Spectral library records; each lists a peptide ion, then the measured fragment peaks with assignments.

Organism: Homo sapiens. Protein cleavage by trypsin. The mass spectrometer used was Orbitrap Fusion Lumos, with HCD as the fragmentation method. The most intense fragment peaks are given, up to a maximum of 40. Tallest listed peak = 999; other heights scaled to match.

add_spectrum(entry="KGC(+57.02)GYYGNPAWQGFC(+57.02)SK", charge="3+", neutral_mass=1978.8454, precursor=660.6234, mz=[129.102, 133.042, 136.075, 159.091, 169.096, 234.144, 261.123, 315.144, 360.191, 394.175, 439.678, 447.223, 450.687, 485.282, 499.212, 526.219, 540.749, 546.292, 566.237, 598.265, 689.372, 708.310, 709.298, 726.324, 729.301, 786.323, 803.357, 818.416, 836.425, 883.341, 889.453, 900.366, 912.403, 960.490, 983.441, 1051.435, 1068.456, 1080.494, 1121.555, 1254.536], intensity=[85, 62, 118, 436, 72, 69, 64, 73, 107, 153, 57, 84, 61, 128, 72, 89, 173, 143, 118, 615, 99, 55, 242, 292, 102, 174, 60, 205, 120, 172, 159, 999, 779, 93, 103, 62, 374, 112, 112, 58], ion=["y1-H2O", "Imm-C(cam)", "Imm-Y", "Imm-W", "b2-NH3", "y2", "", "WQ internal", "", "y3", "", "", "b8 2+", "", "b9 2+", "b10-NH3 2+", "y9 2+", "", "b5", "y5", "", "y6-H2O", "y6-NH3", "y6", "b6", "b7", "", "", "", "b8-NH3", "", "b8", "y7", "", "y8", "b10-NH3", "b10", "y9", "", "b11"])
Estimated confidence: high

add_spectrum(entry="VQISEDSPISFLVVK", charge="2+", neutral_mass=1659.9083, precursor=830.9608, mz=[117.102, 120.081, 129.102, 147.112, 171.113, 200.139, 201.123, 211.107, 214.155, 228.134, 242.150, 246.181, 276.134, 312.155, 332.109, 341.218, 345.249, 428.250, 458.334, 558.329, 605.403, 657.396, 692.433, 695.408, 772.422, 778.463, 902.570, 976.462, 989.602, 1075.528, 1087.573, 1097.641, 1098.644, 1104.628, 1233.671, 1302.691, 1320.703, 1415.770, 1433.786, 1544.820], intensity=[105, 27, 31, 48, 24, 45, 38, 186, 32, 999, 33, 63, 50, 24, 30, 120, 53, 36, 56, 32, 40, 44, 98, 29, 44, 50, 234, 48, 178, 35, 24, 37, 70, 216, 167, 52, 649, 35, 516, 27], ion=["", "Imm-F", "y1-H2O", "y1", "", "a2", "IS internal", "b2-NH3", "QI-CO internal", "b2", "QI internal", "y2", "", "", "SED internal", "b3", "y3", "b4", "y4", "PISFL internal", "y5", "PISFLV internal", "y6", "", "y14-H2O 2+", "", "y8", "", "y9", "", "", "", "", "y10", "y11", "y12-H2O", "y12", "", "y13", "y14-NH3"])
Estimated confidence: high